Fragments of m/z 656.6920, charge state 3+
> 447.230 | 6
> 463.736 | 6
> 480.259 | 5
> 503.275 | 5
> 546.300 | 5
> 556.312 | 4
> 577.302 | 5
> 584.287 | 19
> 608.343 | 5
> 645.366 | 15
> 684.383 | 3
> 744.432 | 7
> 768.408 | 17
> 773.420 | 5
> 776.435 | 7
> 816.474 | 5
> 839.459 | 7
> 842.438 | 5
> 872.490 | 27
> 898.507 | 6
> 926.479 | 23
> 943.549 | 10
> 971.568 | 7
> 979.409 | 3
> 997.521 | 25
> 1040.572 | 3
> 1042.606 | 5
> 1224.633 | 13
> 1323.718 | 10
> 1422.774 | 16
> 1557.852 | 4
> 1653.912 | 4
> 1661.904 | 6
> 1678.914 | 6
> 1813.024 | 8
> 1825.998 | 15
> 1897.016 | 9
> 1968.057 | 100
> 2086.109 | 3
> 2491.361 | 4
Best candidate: AAFQKVVAGVASALAHKYH [0.99]
PTMs: none; Molecular formula: C91H142N26O23; Monoisotopic mass: 1967.0741 Da; Error: -10.1 ppm; Intensity explained: 86%; Bonds covered: 15 of 18; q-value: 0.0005; Neutral mass: 1967.054 Da
Peaks accounted for:
- y3, 447.230
- y8++, 463.736
- b5, 546.300
- b12-H2O++, 556.312
- y11++, 577.302
- y4, 584.287
- b6, 645.366
- b15-NH3++, 684.383
- b7, 744.432
- y6, 768.408
- b17-H2O++, 816.474
- y7, 839.459
- b9, 872.490
- b18-NH3++, 898.507
- y8, 926.479
- b10, 971.568
- y9, 997.521
- b11, 1042.606
- y12, 1224.633
- y13, 1323.718
- y14, 1422.774
- y16-NH3, 1661.904
- y16, 1678.914
- b18, 1813.024
- y17, 1825.998
- y18, 1897.016
- parent, 1968.057

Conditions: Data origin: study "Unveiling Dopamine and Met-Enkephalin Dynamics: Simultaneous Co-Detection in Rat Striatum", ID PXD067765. This one is from Rattus norvegicus. Protease digestion: not performed. Analysis was carried out on timsTOF Pro 2.